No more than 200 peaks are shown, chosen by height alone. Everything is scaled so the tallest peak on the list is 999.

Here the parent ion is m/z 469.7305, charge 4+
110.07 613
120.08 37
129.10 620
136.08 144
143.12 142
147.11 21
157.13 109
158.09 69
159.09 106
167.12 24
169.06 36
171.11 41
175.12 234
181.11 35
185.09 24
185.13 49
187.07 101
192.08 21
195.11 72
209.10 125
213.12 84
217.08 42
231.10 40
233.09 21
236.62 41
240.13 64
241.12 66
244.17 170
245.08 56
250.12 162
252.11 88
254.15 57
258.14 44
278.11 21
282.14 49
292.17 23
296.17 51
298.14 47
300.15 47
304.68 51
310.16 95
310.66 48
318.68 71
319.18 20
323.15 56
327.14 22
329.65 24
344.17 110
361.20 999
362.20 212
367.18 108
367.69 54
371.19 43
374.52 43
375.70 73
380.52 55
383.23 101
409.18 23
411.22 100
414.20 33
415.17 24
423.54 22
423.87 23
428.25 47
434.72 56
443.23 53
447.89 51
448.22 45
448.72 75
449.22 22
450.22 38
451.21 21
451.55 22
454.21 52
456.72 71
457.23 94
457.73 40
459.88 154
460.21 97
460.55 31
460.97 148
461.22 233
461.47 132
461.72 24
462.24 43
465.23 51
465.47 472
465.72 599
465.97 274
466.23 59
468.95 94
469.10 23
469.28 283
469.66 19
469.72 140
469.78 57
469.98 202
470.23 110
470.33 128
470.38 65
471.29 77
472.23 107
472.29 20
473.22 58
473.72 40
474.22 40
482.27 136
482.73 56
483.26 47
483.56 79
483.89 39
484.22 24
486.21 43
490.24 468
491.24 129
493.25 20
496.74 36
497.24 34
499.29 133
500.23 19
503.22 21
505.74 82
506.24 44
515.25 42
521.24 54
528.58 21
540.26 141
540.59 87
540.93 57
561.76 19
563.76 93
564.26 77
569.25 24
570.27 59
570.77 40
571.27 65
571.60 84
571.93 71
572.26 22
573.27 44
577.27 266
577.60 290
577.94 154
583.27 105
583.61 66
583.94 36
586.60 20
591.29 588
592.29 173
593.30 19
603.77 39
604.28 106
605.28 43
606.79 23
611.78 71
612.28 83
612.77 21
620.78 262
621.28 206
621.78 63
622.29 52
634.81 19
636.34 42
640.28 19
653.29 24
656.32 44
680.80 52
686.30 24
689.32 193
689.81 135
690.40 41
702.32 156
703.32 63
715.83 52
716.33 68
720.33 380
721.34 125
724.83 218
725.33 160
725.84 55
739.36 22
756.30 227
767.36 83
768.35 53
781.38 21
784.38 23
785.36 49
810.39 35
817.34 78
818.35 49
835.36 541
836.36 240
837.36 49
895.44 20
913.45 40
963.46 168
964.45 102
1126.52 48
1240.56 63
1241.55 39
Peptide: KEGIAHNYKN[Deamidated]ETEWR (confidence 99%)
Elemental formula: C82H122N24O27
Precursor mass error: +0.9 ppm
Intensity explained: 66%
From protein: Ectonucleotide pyrophosphatase/phosphodiesterase family member 7 (ENPP7, Q6UWV6)
Position in protein: 159-173
Species: Homo sapiens
Neutral mass: 1874.893 Da
Order not fixed by the main ion series: none
Identified fragments:
| m/z | ion |
|---|---|
| 361.20 | y2 |
| 110.07 | imm H |
| 465.72 | prec-NH3^4 isotope |
| 591.29 | y4 |
| 835.36 | y6 |
| 465.47 | prec-NH3^4 |
| 490.24 | y3 |
| 720.33 | y5 |
| 465.97 | prec-NH3^4 2nd isotope |
| 620.78 | y9^2 |
| 836.36 | y6 isotope |
| 175.12 | y1 |
| 724.83 | y11^2 |
| 362.20 | y2 isotope |
| 621.28 | y9^2 isotope |
| 689.32 | y10^2 |
| 592.29 | y4 isotope |
| 963.46 | y7 |
| 250.12 | internal-NY-CO |
| 725.33 | y11^2 isotope |
| 702.32 | y5-H2O |
| 459.88 | y10^3 |
| 136.08 | imm Y |
| 143.12 | internal-GI-CO |
| 540.26 | y13^3 |
| 689.81 | y10^2 isotope |
| 499.29 | b5 |
| 491.24 | y3 isotope |
| 209.10 | internal-AH |
| 721.34 | y5 isotope |
| 344.17 | y2-NH3 |
| 157.13 | internal-IA-CO |
| 367.18 | b7-NH3^2 |
| 472.23 | y3-H2O |
| 159.09 | imm W |
| 583.27 | y14^3 |
| 187.07 | internal-EG |
| 411.22 | b4-NH3 |
| 460.21 | y10^3 isotope |
| 310.16 | b6-NH3^2 |
| 457.23 | b8^2 |
| 563.76 | y8^2 |
| 252.11 | internal-HN |
| 540.59 | y13^3 isotope |
| 612.28 | y9-NH3^2 |
| 483.56 | y11^3 |
| 817.34 | y6-H2O |
| 471.29 | a5 |
| 564.26 | y8^2 isotope |
| 448.72 | b8-NH3^2 |
| 375.70 | b7^2 |
| 318.68 | b6^2 |
| 611.78 | y9-H2O^2 |
| 158.09 | y1-NH3 |
| 716.33 | y11-H2O^2 isotope |
| 241.12 | b2-NH3 |
| 583.61 | y14^3 isotope |
| 240.13 | b2-H2O |
| 621.78 | y9^2 2nd isotope |
| 1240.56 | y9 |
| 540.93 | y13^3 2nd isotope |
| 245.08 | internal-N[Deamidated]E |
| 323.15 | internal-AHN |
| 725.84 | y11^2 2nd isotope |
| 367.69 | b7-NH3^2 isotope |
| 622.29 | y9^2 3rd isotope |
| 715.83 | y11-H2O^2 |
| 680.80 | y10-NH3^2 |
| 465.23 | prec-H2O^4 |
| 837.36 | y6 2nd isotope |
| 282.14 | internal-EGI-H2O |
| 818.35 | y6-H2O isotope |
| 185.13 | internal-IA |
| 310.66 | b6-NH3^2 isotope |
| 1126.52 | y8 |
| 300.15 | internal-EGI |
| 298.14 | b3-NH3 |
| 428.25 | b4 |
| 573.27 | y4-H2O |
| 258.14 | b2 |
| 486.21 | internal-AHNY |
| 636.34 | b6 |
| 217.08 | internal-N[Deamidated]E-CO |
| 236.62 | y3-H2O^2 |
| 171.11 | internal-GI |
| 231.10 | internal-ET |
| 457.73 | b8^2 isotope |
| 913.45 | b8 |
| 474.22 | internal-KN[Deamidated]ET |
| 483.89 | y11^3 isotope |
| 1241.55 | y9 isotope |
| 583.94 | y14^3 2nd isotope |
| 169.06 | internal-EG-H2O |
| 181.11 | internal-AH-CO |
| 415.17 | internal-HNY |
| 484.22 | y11^3 2nd isotope |
| 409.18 | y6-H2O^2 |
| 292.17 | internal-YK |
| 449.22 | b8-NH3^2 isotope |
| 781.38 | y12^2 |
| 612.77 | y9-NH3^2 isotope |
| 278.11 | internal-NY |
| 472.29 | a5 isotope |
| 319.18 | b6^2 isotope |
| 895.44 | b8-H2O |
| 593.30 | y4 2nd isotope |

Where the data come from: Source organism: Homo sapiens. Protease: trypsin. Ion dissociation was performed by HCD.